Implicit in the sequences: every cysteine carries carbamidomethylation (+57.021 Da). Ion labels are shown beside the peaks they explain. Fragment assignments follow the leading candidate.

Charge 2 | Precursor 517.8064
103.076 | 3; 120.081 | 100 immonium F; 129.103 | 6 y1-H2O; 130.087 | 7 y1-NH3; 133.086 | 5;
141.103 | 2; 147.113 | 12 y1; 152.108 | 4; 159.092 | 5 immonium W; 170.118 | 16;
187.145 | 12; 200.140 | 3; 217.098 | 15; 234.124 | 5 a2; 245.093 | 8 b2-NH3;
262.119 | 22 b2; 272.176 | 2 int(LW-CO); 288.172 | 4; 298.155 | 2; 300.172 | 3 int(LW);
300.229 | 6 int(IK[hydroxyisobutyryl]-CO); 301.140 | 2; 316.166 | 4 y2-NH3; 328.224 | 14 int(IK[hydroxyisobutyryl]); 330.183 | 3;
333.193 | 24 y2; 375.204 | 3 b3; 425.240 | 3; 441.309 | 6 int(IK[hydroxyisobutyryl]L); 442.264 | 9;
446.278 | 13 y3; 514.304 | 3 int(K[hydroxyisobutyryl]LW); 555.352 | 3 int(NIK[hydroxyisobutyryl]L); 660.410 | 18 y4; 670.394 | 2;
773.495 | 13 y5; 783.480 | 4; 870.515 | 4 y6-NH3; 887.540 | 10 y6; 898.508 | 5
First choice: FNIK[hydroxyisobutyryl]LWK (confidence 90%)
Mods: hydroxyisobutyrylation on K4 | Elemental formula: C52H79N11O11 | Monoisotopic mass: 1033.5961 Da | Bond coverage: 6 of 6 | Observed mass: 1033.598 Da | Stretches of unproven order: none

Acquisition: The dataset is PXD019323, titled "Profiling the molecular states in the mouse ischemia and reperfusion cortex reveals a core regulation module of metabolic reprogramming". Sample from Mus musculus. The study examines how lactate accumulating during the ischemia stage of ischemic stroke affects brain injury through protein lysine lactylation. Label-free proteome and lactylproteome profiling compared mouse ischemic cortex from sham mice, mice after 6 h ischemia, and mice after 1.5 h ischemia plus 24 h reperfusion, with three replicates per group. Enzyme: trypsin. The instrument in this experiment was Q Exactive Plus; ions were fragmented by HCD.